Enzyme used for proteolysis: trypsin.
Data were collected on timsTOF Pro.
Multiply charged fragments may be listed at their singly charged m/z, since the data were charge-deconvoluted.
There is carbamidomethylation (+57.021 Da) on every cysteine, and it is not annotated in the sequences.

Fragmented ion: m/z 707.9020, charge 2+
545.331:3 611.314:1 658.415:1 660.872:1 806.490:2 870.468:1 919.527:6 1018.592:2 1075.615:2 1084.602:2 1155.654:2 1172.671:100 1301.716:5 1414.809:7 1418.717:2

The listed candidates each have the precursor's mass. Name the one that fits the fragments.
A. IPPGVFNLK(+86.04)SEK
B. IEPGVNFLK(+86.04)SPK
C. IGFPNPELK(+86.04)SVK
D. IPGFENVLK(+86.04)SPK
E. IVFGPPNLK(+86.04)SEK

IEPGVNFLK(+86.04)SPK, listed as B.

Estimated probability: 90%
Annotated peaks: 545.331: y4; 658.415: y5; 870.468: b8; 919.527: y7; 1018.592: y8; 1075.615: y9; 1084.602: b9; 1172.671: y10; 1301.716: y11